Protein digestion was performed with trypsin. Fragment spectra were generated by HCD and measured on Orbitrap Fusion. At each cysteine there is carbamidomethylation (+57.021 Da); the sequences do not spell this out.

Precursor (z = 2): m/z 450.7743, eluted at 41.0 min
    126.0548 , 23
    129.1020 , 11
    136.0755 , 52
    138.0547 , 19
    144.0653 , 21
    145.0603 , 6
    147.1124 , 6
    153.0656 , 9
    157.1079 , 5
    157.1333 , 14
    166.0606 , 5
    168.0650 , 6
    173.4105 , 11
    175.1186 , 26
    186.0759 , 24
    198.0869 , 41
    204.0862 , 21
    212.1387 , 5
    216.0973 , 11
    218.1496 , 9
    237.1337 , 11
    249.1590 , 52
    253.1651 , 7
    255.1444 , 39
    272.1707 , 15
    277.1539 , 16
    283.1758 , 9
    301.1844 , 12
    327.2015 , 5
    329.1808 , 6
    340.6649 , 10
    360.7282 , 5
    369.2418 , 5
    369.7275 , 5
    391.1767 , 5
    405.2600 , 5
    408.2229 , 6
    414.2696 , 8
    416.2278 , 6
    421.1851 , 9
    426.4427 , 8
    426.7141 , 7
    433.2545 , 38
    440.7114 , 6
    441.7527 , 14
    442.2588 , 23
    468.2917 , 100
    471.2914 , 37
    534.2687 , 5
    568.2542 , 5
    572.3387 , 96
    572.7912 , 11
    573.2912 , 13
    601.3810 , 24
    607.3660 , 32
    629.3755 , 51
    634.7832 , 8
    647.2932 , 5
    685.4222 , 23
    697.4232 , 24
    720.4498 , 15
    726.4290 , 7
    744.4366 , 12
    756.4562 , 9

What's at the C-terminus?
R, that is, arginine.

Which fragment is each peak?
  175.1186 y1
  272.1707 y2
  468.2917 y4
  369.2418 y6++
  277.1539 b2
  433.2545 b3
  629.3755 b5
  726.4290 b6
  157.1079 y1-H2O
  255.1444 y2-NH3
  607.3660 y5-NH3
  720.4498 y6-NH3
  360.7282 y6-NH3++
  416.2278 b3-NH3
  249.1590 a2
  405.2600 a3
  601.3810 a5
  442.2588 precursor-NH3++
  136.0755 immonium Y

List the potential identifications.
YLRPVPR (prob. 95%)

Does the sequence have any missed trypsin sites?
No site was missed.